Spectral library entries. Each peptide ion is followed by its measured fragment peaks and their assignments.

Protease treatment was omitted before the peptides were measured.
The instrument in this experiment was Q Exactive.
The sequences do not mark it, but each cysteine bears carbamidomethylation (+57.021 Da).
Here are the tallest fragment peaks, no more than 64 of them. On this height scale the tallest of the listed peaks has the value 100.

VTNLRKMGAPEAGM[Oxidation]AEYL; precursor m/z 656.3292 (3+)
141.103 13
171.113 25
173.092 24
173.129 31 a2
177.087 10
183.150 25
185.093 23
199.108 72
201.088 12
201.124 27 b2
203.103 11
217.118 27
227.103 59
235.119 12
240.135 12
244.093 11
256.129 20
274.140 100
295.165 73 y2
298.140 29 b3-NH3
328.151 13
398.720 28
448.231 23
495.233 46
513.872 12
525.204 11
567.262 13
575.261 35
584.355 12 b5
621.792 36
628.343 47
634.844 12 b12^2
635.789 32
654.349 13 b13-H2O^2
663.352 37 b13^2
685.328 13
687.356 23
690.326 65
690.874 12
699.377 23
736.871 48 b14^2
742.345 95
758.393 21
763.390 12 b15-H2O^2
772.391 27 b15^2
775.375 11
776.383 22
785.366 13
789.394 40
790.868 13
796.433 81
804.910 25
818.389 11
836.911 67 b16^2
847.410 25
858.409 23
890.444 37
927.432 12
943.551 12 a9
945.443 24
971.546 33 b9
1036.460 27
1171.539 32
1197.643 12 b11
How sure: 0.99

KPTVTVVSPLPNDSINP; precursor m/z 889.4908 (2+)
155.082 2
167.082 2
169.098 2
171.077 9
173.129 5 internal TV-CO
181.098 3 internal PT-H2O
183.150 4 internal PL-CO
184.108 3
195.077 30
199.108 5 internal PT
201.124 4 internal TV
203.103 17
211.145 3 internal PL
212.103 34 y2-H2O
220.809 2
226.155 12 b2
227.103 2
228.135 8 internal IN
230.114 31 y2
280.166 5 internal PTV-H2O
298.176 15 internal PTV
315.167 3 internal SIN
327.130 49 internal PND
379.125 3
381.213 5
396.152 33
399.223 4 internal PTVT
414.162 36 internal PNDS
426.272 3 b4
480.282 12
481.242 3
498.293 9 internal PTVTV
499.251 3
509.236 13
527.246 5 y5-H2O
527.318 9 b5
537.266 5 internal PLPND
579.352 3
598.396 3 a6
624.263 11
626.388 20 b6
641.290 37 y6-H2O
697.460 4 a7
707.444 10 b7-H2O
709.889 4
725.455 44 b7
739.323 3 y7-NH3
756.354 15 y7
786.352 24
794.476 10 b8-H2O
812.490 40 b8
857.469 4
994.632 5 a10
995.497 5
1004.612 4 b10-H2O
1022.626 100 b10
1053.523 5 y10
1123.544 3
1349.740 4
1436.792 9
1521.878 5
1548.858 16 b15
How sure: 0.99